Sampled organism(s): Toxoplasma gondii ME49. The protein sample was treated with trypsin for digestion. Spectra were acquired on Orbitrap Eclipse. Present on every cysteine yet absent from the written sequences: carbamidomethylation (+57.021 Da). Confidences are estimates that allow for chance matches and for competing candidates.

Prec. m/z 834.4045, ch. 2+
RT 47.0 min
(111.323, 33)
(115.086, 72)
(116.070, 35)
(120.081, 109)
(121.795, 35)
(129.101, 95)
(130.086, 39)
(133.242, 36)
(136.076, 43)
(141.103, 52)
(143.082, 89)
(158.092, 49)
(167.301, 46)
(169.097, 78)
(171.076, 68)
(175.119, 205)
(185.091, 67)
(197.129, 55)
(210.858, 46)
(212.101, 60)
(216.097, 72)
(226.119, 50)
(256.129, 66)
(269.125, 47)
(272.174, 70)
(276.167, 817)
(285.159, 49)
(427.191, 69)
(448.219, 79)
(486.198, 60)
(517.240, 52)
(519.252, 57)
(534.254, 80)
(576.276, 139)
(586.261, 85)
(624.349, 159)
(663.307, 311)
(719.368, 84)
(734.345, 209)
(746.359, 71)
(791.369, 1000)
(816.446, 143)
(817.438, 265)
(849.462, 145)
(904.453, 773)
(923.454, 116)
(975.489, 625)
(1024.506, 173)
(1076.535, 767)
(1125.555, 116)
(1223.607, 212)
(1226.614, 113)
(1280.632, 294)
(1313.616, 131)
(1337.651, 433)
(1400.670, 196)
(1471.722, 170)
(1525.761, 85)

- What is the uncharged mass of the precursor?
  First m/z − 1.00728, then × 2: 1666.794 Da.

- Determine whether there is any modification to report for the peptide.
  Negative.

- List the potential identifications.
  AASTGGFTALGASGAGDTR
Conf.: confident
Also possible: none

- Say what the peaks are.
  - 115.086: a2
- 120.081: imm F
- 143.082: b2
- 158.092: y1-NH3
- 175.119: y1
- 212.101: b3-H2O
- 216.097: int(TGG)
- 276.167: y2
- 427.191: b6-H2O
- 448.219: y4
- 519.252: y5
- 576.276: y6
- 663.307: y7
- 734.345: y8
- 746.359: b9-H2O
- 791.369: y9
- 904.453: y10
- 975.489: y11
- 1076.535: y12
- 1223.607: y13
- 1280.632: y14
- 1337.651: y15

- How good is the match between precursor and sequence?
  Expected m/z 834.4028; deviation +2.0 ppm.

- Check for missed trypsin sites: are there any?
  Zero missed sites.

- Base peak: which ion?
  m/z: 791.369 | Ion: y9 | Description: the last 9 residues (GASGAGDTR), charge 1+